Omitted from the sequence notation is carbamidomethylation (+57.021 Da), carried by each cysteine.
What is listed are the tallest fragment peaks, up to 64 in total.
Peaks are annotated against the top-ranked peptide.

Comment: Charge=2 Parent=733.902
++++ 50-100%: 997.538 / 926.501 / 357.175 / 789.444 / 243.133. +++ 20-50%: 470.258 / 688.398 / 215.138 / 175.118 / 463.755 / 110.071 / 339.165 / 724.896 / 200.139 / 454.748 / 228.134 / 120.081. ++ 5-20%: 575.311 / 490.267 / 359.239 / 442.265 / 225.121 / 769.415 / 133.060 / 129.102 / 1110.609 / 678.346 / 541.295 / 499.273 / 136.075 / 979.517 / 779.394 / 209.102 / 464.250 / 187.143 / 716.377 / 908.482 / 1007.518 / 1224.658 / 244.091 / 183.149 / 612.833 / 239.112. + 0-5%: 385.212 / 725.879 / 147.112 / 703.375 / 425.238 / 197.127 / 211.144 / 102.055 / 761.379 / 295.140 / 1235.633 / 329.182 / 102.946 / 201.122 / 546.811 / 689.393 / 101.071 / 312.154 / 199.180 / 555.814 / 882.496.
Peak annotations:
175.118 → y1
359.239 → y3
575.311 → y5
688.398 → y6
789.444 → y7
926.501 → y8
463.755 → y8^2
997.538 → y9
499.273 → y9^2
1110.609 → y10
555.814 → y10^2
1224.658 → y11
612.833 → y11^2
243.133 → b2
357.175 → b3
470.258 → b4
541.295 → b5
678.346 → b6
779.394 → b7
979.517 → b9
490.267 → b9^2
908.482 → y8-H2O
454.748 → y8-H2O^2
546.811 → y10-H2O^2
225.121 → b2-H2O
339.165 → b3-H2O
102.055 → a1
215.138 → a2
329.182 → a3
442.265 → a4
724.896 → p-H2O^2
200.139 → internal-IN-CO
201.122 → internal-LS
209.102 → internal-AH
228.134 → internal-IN
239.112 → internal-HT
110.071 → imm H
Peptide: (fo)-TINIAHTLSEAIR, probability 85%
Modified residues: formylation on the N-terminus | Chemical formula: C63H107N19O21 | Monoisotopic mass: 1465.7889 Da | Intensity explained: 83% | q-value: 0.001 | Protein: Ribose-phosphate pyrophosphokinase A (prsA, Q54PA9) | Location: 289-301 | Protein's organism: Dictyostelium discoideum | Measured neutral mass: 1465.789 Da | Order not shown by the fragments: T1-I2, A11-I12

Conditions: Organisms in this study: Dictyostelium discoideum and Salmonella enterica subsp. enterica serovar Typhimurium str. 14028S. The study asks how the Salmonella Typhimurium effectors SopB and SifA remodel the Salmonella-containing vacuole in the amoeba Dictyostelium discoideum. Fractions enriched in the vacuoles were isolated from amoebae infected with wild-type, sopB or sifA bacteria and analysed by gel-fractionated shotgun proteomics. Protein digestion was performed with trypsin. Data were collected with HCD fragmentation on Q Exactive.